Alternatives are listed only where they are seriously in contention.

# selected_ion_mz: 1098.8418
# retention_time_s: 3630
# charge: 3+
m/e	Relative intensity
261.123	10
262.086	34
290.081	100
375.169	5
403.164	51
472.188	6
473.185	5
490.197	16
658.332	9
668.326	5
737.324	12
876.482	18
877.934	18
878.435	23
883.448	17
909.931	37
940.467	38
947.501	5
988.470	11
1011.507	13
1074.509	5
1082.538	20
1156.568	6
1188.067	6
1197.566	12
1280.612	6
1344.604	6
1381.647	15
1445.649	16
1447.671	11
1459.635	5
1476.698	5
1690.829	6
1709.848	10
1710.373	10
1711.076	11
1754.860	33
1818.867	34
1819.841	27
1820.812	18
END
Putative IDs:
1) C[+57.0215]ELSSSQQTDINLPYLTM[+15.9949]DAAGPQHM[+15.9949]NLK [90%]
Formula: C137H220N38O50S3
Explained intensity: 77%
Protein: Heat shock 70 kDa protein cognate 5 (Hsc70-5, P29845)
Residues: 317-345
Neutral mass: 3293.504 Da
Order taken from the database: C1-E2, S5-Q8, T9-L13, P14-L16, P23-Q24, H25-K29
Ion assignments: 290.081 b2; 403.164 b3; 940.467 y8; 909.931 y16^2+; 262.086 a2; 1818.867 y16; 1754.860 y16-CH4SO; 878.435 y16-CH4SO^2+ M+1; 1082.538 y10; 877.934 y16-CH4SO^2+; 883.448 y7; 1445.649 y13; 490.197 b4; 1381.647 y13-CH4SO; 1011.507 y9; 1197.566 y11; 261.123 internal PY; 658.332 y5; 1280.612 y12-CH4SO; 1188.067 y21^2+; 1344.604 y12; 472.188 b4-H2O; 1459.635 b13-NH3; 947.501 y9-CH4SO; 375.169 a3

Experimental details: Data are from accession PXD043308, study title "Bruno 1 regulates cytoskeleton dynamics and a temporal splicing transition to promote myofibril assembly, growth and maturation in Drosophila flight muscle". The sample under study is from Drosophila melanogaster. Conditions of this sample: material: flight muscle. The digestion used trypsin. Spectra from Q Exactive HF, fragmentation method HCD.